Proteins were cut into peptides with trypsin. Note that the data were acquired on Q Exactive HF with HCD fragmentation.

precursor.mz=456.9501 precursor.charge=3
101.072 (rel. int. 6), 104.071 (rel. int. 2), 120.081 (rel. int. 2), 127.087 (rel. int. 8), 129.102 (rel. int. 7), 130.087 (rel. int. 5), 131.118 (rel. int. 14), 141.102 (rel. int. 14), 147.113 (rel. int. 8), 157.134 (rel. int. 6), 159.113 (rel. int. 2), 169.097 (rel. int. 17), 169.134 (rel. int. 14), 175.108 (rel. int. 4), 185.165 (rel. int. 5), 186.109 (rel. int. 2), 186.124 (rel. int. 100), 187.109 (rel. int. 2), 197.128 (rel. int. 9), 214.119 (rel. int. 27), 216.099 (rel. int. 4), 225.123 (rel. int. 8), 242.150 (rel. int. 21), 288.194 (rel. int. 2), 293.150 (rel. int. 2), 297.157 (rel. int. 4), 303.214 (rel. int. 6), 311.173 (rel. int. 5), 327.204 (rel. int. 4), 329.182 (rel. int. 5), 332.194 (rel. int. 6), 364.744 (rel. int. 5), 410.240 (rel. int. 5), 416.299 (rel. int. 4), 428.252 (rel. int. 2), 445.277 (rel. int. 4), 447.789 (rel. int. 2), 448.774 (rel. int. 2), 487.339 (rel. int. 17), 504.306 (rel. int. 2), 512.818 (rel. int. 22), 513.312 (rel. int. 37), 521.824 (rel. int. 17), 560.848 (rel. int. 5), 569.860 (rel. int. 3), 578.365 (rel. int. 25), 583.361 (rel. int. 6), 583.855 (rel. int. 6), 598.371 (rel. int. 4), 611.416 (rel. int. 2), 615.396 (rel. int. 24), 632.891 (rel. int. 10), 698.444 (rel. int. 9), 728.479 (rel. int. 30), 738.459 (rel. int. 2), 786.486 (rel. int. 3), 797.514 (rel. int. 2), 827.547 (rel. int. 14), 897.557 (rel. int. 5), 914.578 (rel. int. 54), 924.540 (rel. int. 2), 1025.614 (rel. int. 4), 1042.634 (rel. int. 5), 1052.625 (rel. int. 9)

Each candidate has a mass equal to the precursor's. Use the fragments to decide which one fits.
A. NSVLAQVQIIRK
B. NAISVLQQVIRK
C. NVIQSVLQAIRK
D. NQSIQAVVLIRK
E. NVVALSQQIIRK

C
For the b and y ions, the match counts are 3 for A, 3 for B, 14 for C, 3 for D and 5 for E.

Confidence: 0.99
Explained peaks:
mz,ion
101.072,immonium Q
129.102,y1-H2O
130.087,y1-NH3
147.113,y1
159.113,internal-SV-CO
169.097,internal-SV-H2O
186.124,a2
187.109,internal-SV
214.119,b2
216.099,internal-QS
242.150,internal-IQ
303.214,y2
311.173,internal-IQS-H2O
327.204,b3
329.182,internal-IQS
364.744,y6(2+)
416.299,y3
428.252,internal-VIQS
487.339,y4
512.818,y9-H2O(2+)
513.312,y9-NH3(2+)
521.824,y9(2+)
578.365,y10(2+)
598.371,y5-NH3
615.396,y5
728.479,y6
827.547,y7
897.557,y8-NH3
914.578,y8
1025.614,y9-NH3
1042.634,y9